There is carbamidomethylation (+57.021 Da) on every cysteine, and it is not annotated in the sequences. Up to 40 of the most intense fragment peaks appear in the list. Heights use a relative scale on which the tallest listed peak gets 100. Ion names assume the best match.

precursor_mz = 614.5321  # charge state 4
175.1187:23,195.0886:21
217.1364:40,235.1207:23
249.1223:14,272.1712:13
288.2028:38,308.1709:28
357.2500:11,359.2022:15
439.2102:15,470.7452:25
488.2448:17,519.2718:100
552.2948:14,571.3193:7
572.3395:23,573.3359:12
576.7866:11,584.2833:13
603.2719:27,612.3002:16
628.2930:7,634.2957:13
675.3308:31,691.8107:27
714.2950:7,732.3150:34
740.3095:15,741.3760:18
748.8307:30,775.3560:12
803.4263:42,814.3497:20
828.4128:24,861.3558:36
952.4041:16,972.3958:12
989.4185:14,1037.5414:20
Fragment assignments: {"175.1187": "y1", "288.2028": "y2", "675.3308": "y5", "803.4263": "y6", "470.7452": "y7²⁺", "1037.5414": "y8", "519.2718": "y8²⁺", "576.7866": "y9²⁺", "634.2957": "y10²⁺", "691.8107": "y11²⁺", "748.8307": "y12²⁺", "814.3497": "y13²⁺", "952.4041": "y15²⁺", "775.3560": "y19³⁺", "439.2102": "b4", "552.2948": "b5", "828.4128": "b7", "740.3095": "y12-NH3²⁺", "217.1364": "a2", "195.0886": "int(GH)", "235.1207": "int(PH)", "308.1709": "int(IGH)"}
Plausible peptides:
- MIGHIFEMNDDDPHKEEEIR	0.99
Modifications: none | Molecular formula: C104H159N29O36S2 | Calculated mass: 2454.0944 Da | Error: +2.0 ppm | Share of listed intensity explained: 66% | Protein's organism: Homo sapiens | Observed mass: 2454.099 Da

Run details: Material from Homo sapiens was analysed. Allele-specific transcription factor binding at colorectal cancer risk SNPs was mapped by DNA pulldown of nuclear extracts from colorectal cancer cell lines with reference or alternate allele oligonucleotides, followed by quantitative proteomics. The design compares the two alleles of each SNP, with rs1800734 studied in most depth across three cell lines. Conditions of this sample: strain: LoVo. Peptides were generated by digestion with trypsin. Spectra were acquired by HCD fragmentation.